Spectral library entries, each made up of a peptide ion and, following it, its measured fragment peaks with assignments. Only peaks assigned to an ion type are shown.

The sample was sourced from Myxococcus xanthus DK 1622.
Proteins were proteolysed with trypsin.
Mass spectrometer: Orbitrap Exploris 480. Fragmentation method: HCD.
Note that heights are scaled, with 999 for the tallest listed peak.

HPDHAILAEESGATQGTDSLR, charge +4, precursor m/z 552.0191
279.625	220	b5++
336.166	250	b6++
375.235	228	y3+
379.693	138	y7-H2O++
392.708	288	b7++
428.227	173	b8++
487.205	98	b4+
490.263	177	y4+
492.749	308	b9++
557.270	297	b10++
558.242	239	b5+
591.310	181	y5+
591.781	187	b11-H2O++
600.786	112	b11++
620.291	384	b12-H2O++
629.296	174	b12++
630.319	159	y6-H2O+
648.331	999	y6+
671.325	241	b6+
758.377	95	y7-H2O+
759.364	247	y7-NH3+
776.388	381	y7+
784.410	150	b7+
855.449	129	b8+
877.434	131	y8+
Est. probability: 0.99

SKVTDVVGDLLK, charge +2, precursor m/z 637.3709
256.166	112	internal VVG
260.195	91	y2+
297.192	238	b3-H2O+
315.203	456	b3+
373.280	120	y3+
416.253	67	b4+
531.276	70	b5+
545.332	167	y5+
593.853	97	y11++
628.374	81	precursor-H2O++
630.352	97	b6+
644.401	243	y6+
743.468	196	y7+
858.505	255	y8+
901.459	93	b9+
959.541	999	y9+
1014.540	80	b10+
1058.610	839	y10+
Est. probability: 0.99

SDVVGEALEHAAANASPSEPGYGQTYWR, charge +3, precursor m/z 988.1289
296.124	169	internal PSE-H2O
302.135	242	b3+
314.134	165	internal PSE
361.199	70	y2+
401.202	61	b4+
524.262	43	y3+
564.267	490	y9++
587.266	41	b6+
625.307	67	y4+
625.799	42	b13++
682.823	63	b14++
711.825	42	y12-H2O++
712.326	54	y12-H2O++ isotope
718.342	142	b15++
720.831	362	y12++
753.359	71	y5+
761.851	41	b16++
764.348	65	y13++
810.389	176	y6+
973.452	59	y7+
1030.476	87	y8+
1037.486	56	b10+
1108.528	80	b11+
1127.527	999	y9+
1179.562	164	b12+
1250.598	174	b13+
1256.566	60	y10+
1281.588	59	y24++
1343.600	94	y11+
1364.643	82	b14+
1435.680	170	b15+
1440.656	596	y12+
1504.705	142	b16-H2O+
1522.716	323	b16+
1527.685	116	y13+
1835.847	125	b19+
Est. probability: 0.99

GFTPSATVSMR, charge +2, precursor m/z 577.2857
268.131	73	internal TPS-H2O
286.141	80	internal TPS
306.145	170	b3+
415.716	89	y8-H2O++
424.719	999	y8++
466.238	445	y9-H2O++
475.243	203	y9++
492.259	145	y4+
568.288	182	precursor-H2O++
593.308	285	y5+
664.346	340	y6+
751.377	642	y7+
949.484	135	y9+
Est. probability: 0.99